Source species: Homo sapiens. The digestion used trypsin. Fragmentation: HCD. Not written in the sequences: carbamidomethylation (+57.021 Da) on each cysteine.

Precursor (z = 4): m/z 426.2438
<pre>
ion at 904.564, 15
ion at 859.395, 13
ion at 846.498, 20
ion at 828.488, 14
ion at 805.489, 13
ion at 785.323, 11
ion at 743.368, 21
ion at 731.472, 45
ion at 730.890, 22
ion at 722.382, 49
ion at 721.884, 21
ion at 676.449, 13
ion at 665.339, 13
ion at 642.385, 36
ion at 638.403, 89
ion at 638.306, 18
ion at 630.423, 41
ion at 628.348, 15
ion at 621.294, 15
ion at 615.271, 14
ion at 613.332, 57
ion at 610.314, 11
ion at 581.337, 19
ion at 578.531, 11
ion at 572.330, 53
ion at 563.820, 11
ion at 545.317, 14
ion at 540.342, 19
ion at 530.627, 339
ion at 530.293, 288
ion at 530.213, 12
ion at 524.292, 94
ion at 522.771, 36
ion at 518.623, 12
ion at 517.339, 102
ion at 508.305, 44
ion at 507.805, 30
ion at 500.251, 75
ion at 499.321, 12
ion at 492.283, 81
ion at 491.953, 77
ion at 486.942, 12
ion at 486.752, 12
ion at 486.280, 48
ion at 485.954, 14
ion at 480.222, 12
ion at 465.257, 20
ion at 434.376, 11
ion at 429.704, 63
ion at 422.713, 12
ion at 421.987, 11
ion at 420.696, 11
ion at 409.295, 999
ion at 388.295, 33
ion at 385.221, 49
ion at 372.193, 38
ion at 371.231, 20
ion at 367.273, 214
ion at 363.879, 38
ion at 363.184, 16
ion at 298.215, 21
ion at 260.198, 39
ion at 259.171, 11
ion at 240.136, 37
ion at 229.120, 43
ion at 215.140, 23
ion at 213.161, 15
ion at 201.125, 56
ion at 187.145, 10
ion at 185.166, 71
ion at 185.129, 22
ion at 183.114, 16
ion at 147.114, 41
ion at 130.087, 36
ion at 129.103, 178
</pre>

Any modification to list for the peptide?
Nope.

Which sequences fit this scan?
- LDLRDDKDTIEKLK (prob. 0.99)

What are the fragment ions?
530.627 y13+++ 13C | 530.293 y13+++ | 129.103 y1-H2O | 517.339 y4 | 492.283 y12+++ 13C | 491.953 y12+++ | 500.251 int DLRD | 613.332 b5 | 201.125 a2 | 385.221 int DLR | 731.472 y6 | 229.120 b2 | 147.114 y1 | 630.423 y5 | 260.198 y2 | 363.879 y9+++ | 130.087 y1-NH3 | 388.295 y3 | 721.884 b12++ | 371.231 int IEK | 846.498 y7 | 828.488 y7-H2O | 545.317 y9++ | 499.321 y4-H2O | 259.171 y4++ | 421.987 precursor-NH3++++

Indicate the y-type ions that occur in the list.
y1, y2, y3, y4, y5, y6, y7, y9, y12 and y13.

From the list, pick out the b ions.
b2, b5 and b12.

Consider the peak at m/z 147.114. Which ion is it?
Assignment for m/z 147.114: y1, i.e. the last residue (K), charge 1+.